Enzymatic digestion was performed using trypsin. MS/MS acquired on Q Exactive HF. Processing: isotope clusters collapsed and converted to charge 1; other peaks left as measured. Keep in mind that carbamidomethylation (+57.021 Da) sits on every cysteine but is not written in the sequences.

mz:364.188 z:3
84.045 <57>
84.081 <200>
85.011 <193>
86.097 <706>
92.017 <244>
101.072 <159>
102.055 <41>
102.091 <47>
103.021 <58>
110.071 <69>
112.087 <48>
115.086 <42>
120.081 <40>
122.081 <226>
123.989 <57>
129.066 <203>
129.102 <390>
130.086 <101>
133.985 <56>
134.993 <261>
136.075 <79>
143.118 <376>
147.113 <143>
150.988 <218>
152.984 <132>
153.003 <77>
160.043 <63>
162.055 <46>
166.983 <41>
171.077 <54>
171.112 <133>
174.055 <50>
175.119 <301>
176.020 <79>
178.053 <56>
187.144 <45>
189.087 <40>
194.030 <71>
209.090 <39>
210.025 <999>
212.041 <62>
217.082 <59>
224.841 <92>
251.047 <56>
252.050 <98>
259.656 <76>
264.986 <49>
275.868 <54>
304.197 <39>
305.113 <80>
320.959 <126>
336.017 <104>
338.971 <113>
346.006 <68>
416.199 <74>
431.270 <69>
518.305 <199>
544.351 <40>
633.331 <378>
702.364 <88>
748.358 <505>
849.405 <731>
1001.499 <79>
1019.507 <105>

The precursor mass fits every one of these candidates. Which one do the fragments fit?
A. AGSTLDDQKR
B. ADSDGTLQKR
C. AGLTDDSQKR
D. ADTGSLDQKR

AGLTDDSQKR, listed as C. Count of matched b and y ions: 4 for A, 4 for B, 9 for C and 3 for D.

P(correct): 99%
Fragment matches:
imm. Q-NH3: 84.045
imm. K-NH3: 84.081
imm. L/I: 86.097
a(2): 101.072
imm. R-NH3: 112.087
b(2): 129.066
y(1): 175.119
y(4)++: 259.656
y(7)-H2O++: 416.199
y(3): 431.270
y(4): 518.305
y(5): 633.331
y(6): 748.358
y(7): 849.405
y(9)-H2O: 1001.499
y(9): 1019.507